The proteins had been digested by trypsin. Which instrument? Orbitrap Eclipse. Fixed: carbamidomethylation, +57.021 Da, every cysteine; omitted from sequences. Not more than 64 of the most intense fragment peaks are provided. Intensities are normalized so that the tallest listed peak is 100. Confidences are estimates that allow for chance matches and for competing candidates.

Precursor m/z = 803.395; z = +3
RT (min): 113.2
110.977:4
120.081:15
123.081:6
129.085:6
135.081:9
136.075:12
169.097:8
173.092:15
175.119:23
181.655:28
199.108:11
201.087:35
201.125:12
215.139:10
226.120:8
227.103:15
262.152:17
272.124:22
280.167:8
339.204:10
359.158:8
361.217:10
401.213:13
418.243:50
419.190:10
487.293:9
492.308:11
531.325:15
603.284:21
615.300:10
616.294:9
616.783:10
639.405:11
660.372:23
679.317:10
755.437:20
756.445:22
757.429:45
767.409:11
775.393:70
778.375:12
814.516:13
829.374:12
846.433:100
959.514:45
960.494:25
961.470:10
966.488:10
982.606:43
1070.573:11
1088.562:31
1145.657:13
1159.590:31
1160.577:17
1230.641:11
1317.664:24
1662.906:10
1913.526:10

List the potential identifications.
AEAFTTPELMSAAEIADELGVSR
Certainty: 99%

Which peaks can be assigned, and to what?
ion	m/z
immonium F	120.08
a2	173.09
y1	175.12
int. TP	199.11
b2	201.09
int. PE	227.10
y2	262.15
b3	272.12
int. SAAE	359.16
y3	361.22
y4-NH3	401.21
y4	418.24
b4	419.19
y5	531.33
b6-H2O	603.28
y6	660.37
y7	775.39
b8-H2O	829.37
y8	846.43
y9	959.51
y10	1088.56
y11	1159.59
y12	1230.64
y13	1317.66

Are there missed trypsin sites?
There are none.

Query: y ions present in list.
y1, y2, y3, y4, y5, y6, y7, y8, y9, y10, y11, y12 and y13.

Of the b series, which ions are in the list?
b2, b3 and b4.

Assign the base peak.
Assignment for m/z 846.433: y8, i.e. the last 8 residues (ADELGVSR), charge 1+.